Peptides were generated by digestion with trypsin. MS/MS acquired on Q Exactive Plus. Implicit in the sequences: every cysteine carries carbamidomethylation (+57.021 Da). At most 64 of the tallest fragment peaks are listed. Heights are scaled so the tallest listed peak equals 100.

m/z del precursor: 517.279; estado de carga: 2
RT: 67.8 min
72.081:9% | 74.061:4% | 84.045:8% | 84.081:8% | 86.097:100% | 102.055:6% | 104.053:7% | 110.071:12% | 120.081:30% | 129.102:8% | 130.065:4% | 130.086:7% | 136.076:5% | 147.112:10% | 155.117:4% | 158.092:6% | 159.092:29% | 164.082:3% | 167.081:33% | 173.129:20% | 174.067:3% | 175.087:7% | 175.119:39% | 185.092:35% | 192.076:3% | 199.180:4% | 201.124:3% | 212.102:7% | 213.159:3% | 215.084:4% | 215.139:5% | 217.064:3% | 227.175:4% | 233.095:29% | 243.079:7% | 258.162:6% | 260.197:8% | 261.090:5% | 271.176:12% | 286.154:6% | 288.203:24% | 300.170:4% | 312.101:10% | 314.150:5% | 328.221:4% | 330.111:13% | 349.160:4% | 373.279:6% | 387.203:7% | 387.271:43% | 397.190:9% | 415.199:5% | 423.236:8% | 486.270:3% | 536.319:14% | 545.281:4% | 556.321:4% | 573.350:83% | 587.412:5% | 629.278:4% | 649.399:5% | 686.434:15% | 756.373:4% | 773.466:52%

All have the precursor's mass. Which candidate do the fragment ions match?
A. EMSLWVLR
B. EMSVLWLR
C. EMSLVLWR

Choose A, EMSLWVLR. Matched ions (b and y): 7 for A, 5 for B and 5 for C.

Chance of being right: 0.99
Peaks accounted for: 72.081 is imm(V), 84.045 is imm(E-H2O), 86.097 is imm(L/I), 102.055 is a1, 104.053 is imm(M), 158.092 is y1-NH3, 159.092 is imm(W), 173.129 is internal SL-CO, 175.119 is y1, 201.124 is internal SL, 213.159 is internal VL, 233.095 is a2, 243.079 is b2-H2O, 258.162 is internal WV-CO, 261.090 is b2, 271.176 is y2-NH3, 286.154 is internal WV, 288.203 is y2, 300.170 is internal LW, 330.111 is b3-H2O, 387.203 is internal SLW, 387.271 is y3, 486.270 is internal SLWV, 556.321 is y4-NH3, 573.350 is y4, 629.278 is b5-H2O, 686.434 is y5, 773.466 is y6